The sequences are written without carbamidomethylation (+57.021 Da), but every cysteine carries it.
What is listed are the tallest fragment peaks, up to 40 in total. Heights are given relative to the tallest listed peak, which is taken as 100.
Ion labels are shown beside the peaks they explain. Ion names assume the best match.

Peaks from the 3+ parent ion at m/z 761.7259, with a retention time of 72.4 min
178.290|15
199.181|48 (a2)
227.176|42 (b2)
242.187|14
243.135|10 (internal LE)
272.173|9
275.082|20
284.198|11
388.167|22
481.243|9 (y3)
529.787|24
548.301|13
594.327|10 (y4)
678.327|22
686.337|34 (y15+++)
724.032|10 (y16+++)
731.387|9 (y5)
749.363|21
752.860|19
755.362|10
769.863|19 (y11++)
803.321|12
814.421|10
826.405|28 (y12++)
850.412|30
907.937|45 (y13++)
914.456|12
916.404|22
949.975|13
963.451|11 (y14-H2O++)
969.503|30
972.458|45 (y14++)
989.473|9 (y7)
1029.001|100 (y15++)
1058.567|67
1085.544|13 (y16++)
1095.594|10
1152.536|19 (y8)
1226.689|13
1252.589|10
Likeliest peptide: LLLEYLEEKYEEHLYE(me)R
ID confidence: high, 85%
Runners-up: nothing close
Modified residues: methylation on E16; Backbone bonds with an ion: 11 of 16; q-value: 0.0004; Measured neutral mass: 2282.156 Da; Residues the ladder does not order: E7-K9, Y15-R17

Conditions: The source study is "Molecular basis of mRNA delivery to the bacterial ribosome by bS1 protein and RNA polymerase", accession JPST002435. The specimen is from Escherichia coli. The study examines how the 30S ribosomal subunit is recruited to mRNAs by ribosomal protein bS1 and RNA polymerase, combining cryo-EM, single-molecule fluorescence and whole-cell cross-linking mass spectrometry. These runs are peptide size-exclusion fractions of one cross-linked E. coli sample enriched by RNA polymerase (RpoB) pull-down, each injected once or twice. Recorded for this sample: fraction: peptide SEC fraction 8. Peptides were generated by digestion with trypsin. The measurements used Orbitrap Fusion Lumos as the mass spectrometer and HCD for fragmentation.